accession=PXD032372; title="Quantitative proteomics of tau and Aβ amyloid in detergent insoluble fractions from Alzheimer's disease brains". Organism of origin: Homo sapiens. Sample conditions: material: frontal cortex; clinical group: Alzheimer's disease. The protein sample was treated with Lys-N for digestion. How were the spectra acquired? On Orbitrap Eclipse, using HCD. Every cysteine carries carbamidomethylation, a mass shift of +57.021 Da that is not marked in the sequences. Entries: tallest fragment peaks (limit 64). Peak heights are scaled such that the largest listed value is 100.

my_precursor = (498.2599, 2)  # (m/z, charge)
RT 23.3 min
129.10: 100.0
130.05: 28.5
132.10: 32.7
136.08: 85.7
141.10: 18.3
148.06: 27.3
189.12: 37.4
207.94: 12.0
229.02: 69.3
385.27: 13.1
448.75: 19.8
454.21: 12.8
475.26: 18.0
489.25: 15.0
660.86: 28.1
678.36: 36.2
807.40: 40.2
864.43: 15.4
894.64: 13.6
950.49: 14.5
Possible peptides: {"KRTYEEGL": 0.90}
Mods: none
Molecular formula: C43H70N12O15
Error: -3.1 ppm
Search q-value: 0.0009
Protein's organism: Homo sapiens
Fragment assignments: 132.10 (y1 +L) | 189.12 (y2 +G) | 678.36 (b5) | 807.40 (b6 +E) | 864.43 (b7 +G) | 489.25 (prec-H2O++) | 136.08 (immonium Y)